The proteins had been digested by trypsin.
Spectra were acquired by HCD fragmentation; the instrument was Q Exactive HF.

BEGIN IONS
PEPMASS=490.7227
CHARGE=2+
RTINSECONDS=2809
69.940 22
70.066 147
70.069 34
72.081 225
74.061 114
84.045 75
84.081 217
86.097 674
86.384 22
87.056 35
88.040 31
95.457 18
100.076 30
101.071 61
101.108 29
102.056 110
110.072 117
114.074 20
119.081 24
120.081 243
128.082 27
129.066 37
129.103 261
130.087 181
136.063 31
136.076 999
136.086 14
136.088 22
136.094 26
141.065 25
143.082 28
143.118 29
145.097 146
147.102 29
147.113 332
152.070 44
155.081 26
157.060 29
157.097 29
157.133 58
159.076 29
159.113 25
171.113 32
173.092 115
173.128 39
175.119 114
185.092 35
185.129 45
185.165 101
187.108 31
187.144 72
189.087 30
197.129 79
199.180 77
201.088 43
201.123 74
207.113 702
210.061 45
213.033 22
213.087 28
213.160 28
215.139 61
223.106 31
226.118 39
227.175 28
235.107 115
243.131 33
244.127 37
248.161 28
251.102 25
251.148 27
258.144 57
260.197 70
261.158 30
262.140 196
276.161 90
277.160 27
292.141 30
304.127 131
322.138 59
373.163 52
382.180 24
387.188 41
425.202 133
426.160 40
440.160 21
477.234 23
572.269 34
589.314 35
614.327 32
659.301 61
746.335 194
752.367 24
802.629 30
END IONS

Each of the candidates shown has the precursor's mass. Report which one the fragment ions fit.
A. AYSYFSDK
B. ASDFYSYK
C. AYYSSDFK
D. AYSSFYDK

Answer: D (AYSSFYDK).

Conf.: 99%
Peak annotations:
y1+: 147.113
y2+: 262.140
y3+: 425.202
y4+: 572.269
y5+: 659.301
y6+: 746.335
b2+: 235.107
b3+: 322.138
y1-H2O+: 129.103
y1-NH3+: 130.087
y2-H2O+: 244.127
b3-H2O+: 304.127
a2+: 207.113
int YS-CO: 223.106
int YS: 251.102
immonium K-NH3: 84.081
immonium D: 88.040
immonium K: 101.108
immonium F: 120.081
immonium Y: 136.076